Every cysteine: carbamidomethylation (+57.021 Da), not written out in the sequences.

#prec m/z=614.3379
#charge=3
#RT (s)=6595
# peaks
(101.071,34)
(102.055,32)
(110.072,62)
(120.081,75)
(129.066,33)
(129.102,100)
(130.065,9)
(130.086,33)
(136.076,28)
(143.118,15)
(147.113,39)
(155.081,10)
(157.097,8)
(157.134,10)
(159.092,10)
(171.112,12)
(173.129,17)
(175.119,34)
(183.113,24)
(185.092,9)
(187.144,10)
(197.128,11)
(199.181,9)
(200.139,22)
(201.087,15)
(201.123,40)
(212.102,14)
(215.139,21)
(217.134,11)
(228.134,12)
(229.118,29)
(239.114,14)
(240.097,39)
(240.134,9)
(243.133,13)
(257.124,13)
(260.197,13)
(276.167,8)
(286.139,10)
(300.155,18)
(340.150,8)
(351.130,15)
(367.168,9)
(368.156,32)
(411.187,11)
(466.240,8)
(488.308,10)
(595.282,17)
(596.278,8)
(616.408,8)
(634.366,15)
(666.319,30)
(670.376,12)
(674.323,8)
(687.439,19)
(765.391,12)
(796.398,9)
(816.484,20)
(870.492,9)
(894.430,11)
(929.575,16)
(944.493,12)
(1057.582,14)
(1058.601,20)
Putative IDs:
  QQQVEAVELEAKEVLK (very high)
Mods: none; Formula: C80H137N21O28; Theoretical neutral mass: 1839.9942 Da; Matched intensity: 44%; Bond coverage: 9 of 15; From protein: Kinectin (KTN1, Q86UP2); Location: 1062-1077; Observed mass: 1839.992 Da; Order not fixed by the main ion series: Q3-V7, E13-V14
Marked peaks: y1-H2O+ (129.102), b2-NH3+ (240.097), y1+ (147.113), a1+ (101.071), y1-NH3+ (130.086), E immonium (102.055), b3-NH3+ (368.156), b6-H2O+ (666.319), y9+ (1058.601), y7+ (816.484), y6+ (687.439), internal VEA (300.155), b5-H2O+ (595.282), y8+ (929.575), b2-H2O+ (239.114), b2+ (257.124), y2+ (260.197), b7-H2O+ (765.391), y12-H2O++ (670.376), b8-H2O+ (894.430), y4+ (488.308), b3-H2O+ (367.168), y5+ (616.408), b4-H2O+ (466.240)

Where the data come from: Species of origin: Homo sapiens. Digestion was done with trypsin. Peptide fragmentation: HCD.